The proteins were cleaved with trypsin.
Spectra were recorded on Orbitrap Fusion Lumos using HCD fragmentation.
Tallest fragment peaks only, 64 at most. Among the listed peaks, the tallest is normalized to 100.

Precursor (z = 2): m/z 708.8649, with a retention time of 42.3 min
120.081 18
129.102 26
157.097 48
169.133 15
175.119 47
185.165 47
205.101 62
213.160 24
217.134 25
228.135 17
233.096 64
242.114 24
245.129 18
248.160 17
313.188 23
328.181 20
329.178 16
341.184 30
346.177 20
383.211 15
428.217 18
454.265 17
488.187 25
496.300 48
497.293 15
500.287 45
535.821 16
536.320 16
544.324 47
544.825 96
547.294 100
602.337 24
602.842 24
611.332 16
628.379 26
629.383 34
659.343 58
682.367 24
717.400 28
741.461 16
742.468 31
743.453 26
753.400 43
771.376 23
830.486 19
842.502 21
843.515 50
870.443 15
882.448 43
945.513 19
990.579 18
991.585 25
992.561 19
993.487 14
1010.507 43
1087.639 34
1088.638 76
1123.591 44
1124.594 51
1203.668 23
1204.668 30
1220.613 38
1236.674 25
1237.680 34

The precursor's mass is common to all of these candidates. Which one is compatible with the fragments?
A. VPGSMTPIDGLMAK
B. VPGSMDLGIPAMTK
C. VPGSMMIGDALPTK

B fits best. Matched b and y ion counts: 4 for A, 8 for B and 5 for C.

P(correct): 0.99
Fragment assignments: 129.102 y1-H2O+; 169.133 a2+; 248.160 y2+; 313.188 a4+; 341.184 b4+; 547.294 y5+; 717.400 y7+; 830.486 y8+; 870.443 b9+; 945.513 y9+; 1220.613 y12+